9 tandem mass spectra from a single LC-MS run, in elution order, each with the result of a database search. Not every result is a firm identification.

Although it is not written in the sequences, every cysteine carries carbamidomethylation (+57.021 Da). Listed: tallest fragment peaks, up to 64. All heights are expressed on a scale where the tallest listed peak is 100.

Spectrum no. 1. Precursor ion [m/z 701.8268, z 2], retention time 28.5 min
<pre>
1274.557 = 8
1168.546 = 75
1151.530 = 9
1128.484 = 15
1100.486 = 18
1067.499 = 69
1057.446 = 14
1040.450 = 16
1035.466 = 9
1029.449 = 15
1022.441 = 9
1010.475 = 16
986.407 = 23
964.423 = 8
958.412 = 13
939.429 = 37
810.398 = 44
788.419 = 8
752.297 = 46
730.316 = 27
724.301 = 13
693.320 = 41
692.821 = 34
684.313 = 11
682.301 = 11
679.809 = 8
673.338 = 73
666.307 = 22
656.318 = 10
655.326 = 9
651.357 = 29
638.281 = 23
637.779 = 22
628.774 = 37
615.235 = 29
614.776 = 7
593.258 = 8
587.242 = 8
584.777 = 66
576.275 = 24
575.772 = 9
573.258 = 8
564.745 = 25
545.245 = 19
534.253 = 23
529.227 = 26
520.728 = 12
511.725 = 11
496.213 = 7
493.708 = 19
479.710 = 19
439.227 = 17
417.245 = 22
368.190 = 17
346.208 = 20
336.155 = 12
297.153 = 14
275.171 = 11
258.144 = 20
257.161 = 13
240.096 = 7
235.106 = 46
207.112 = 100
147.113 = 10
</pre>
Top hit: no peptide assigned

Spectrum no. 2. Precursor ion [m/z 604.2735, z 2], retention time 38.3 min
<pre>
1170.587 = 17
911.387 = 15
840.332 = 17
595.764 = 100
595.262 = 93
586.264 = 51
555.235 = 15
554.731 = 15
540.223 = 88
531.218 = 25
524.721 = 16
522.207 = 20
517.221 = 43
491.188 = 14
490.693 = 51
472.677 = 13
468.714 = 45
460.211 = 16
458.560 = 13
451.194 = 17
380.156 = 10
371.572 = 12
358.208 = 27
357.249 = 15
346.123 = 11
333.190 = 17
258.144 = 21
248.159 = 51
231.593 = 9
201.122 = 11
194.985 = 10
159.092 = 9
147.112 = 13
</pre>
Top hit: unidentified

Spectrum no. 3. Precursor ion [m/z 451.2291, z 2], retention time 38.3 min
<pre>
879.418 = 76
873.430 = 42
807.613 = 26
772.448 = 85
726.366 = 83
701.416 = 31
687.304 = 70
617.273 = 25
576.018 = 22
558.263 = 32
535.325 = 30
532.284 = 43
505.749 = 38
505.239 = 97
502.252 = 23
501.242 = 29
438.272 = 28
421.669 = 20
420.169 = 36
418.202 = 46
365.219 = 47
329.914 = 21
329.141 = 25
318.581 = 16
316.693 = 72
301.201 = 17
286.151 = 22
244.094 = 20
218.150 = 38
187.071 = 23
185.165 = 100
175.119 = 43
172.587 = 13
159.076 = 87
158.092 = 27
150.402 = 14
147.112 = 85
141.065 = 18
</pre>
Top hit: no peptide assigned

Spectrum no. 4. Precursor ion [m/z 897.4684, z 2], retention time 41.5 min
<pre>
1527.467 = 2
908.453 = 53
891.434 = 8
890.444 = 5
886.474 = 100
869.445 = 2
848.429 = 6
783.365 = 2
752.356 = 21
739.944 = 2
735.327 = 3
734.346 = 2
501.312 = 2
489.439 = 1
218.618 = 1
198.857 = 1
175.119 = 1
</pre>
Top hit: no confident match

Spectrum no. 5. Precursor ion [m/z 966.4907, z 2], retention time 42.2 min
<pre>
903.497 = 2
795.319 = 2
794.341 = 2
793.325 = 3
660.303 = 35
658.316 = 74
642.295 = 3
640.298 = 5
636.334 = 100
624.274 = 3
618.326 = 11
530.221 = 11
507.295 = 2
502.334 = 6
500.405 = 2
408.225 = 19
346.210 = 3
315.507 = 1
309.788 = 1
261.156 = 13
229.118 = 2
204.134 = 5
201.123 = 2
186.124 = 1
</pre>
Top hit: no reliable match

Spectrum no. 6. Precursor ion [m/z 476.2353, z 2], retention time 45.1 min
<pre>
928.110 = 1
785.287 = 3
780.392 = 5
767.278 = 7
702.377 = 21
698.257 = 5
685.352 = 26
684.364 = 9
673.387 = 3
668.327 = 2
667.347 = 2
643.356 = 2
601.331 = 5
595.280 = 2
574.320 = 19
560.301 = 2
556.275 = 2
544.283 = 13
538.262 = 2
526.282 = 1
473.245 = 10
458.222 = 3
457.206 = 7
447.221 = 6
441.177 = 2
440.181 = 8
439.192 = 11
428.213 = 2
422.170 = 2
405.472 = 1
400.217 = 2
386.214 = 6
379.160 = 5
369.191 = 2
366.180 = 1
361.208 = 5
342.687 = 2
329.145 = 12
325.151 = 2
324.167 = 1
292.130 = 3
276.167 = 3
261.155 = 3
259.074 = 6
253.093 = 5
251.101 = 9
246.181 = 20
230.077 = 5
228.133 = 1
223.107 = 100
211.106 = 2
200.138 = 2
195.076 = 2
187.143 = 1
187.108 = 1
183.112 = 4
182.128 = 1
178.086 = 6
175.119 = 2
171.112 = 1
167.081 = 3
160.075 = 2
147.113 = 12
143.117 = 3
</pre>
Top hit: no reliable match

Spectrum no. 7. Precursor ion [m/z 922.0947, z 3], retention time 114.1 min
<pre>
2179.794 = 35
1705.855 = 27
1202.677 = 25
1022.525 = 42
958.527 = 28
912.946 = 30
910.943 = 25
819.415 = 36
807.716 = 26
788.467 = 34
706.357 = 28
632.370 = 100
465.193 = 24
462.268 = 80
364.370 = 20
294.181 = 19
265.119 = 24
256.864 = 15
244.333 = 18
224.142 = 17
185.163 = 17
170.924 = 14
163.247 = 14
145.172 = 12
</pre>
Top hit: no confident match

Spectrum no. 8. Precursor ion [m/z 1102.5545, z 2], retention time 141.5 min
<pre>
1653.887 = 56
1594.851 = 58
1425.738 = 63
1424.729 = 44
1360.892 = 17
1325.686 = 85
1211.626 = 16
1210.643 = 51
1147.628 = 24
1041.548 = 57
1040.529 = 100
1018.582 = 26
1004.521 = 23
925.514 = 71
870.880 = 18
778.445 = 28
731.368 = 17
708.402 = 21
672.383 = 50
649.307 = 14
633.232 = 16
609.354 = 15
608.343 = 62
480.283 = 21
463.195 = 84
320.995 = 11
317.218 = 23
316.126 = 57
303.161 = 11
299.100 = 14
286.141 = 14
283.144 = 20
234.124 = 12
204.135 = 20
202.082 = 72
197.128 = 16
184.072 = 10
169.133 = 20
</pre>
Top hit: unidentified

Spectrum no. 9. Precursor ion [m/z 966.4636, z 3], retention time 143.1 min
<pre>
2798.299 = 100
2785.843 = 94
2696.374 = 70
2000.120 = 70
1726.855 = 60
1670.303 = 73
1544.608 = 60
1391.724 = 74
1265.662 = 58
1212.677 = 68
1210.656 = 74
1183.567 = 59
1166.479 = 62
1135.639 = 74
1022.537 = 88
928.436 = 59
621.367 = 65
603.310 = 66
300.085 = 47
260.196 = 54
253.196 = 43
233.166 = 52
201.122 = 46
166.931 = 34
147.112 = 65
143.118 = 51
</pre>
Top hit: no confident match

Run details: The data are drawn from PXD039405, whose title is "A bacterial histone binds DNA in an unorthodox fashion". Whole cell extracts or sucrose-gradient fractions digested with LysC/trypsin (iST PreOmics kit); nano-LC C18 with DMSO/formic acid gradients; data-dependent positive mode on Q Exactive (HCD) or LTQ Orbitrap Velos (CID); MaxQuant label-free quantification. Proteins were subjected to digestion with trypsin. Method used for fragmentation: HCD.